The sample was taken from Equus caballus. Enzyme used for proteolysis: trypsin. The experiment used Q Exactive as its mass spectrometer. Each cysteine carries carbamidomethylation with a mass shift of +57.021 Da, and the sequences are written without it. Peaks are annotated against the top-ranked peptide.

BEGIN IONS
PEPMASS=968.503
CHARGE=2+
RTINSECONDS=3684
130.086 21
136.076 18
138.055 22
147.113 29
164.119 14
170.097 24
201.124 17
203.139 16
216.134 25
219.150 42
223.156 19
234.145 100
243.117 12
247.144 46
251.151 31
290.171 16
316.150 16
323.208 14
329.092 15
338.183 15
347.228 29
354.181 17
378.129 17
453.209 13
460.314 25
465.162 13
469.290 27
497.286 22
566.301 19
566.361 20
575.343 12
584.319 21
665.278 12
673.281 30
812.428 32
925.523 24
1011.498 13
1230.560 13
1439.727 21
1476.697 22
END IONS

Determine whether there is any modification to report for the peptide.
No, nothing to report.

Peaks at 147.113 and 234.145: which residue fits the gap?
The peaks are 87.032 apart, matching serine (S) with residue mass 87.032.

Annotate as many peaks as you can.
mz,ion
147.113,y1 +K
234.145,y2 +S
347.228,y3 +I
460.314,y4 +L
575.343,y5 +D
1011.498,y9
1439.727,y13
247.144,b2 +VF
497.286,b4 +LH
584.319,b5 +S
812.428,b7 +LD
925.523,b8 +I
1476.697,b13
130.086,y1-NH3
216.134,y2-H2O
566.301,b5-H2O
219.150,a2
469.290,a4
201.124,internal SL
223.156,internal LH-CO
251.151,internal LH
316.150,internal SLD
338.183,internal LHS
378.129,internal FDD
453.209,internal HSLD
465.162,internal SFDD

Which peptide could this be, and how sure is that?
VFLHSLDISSFDDLISK (0.99)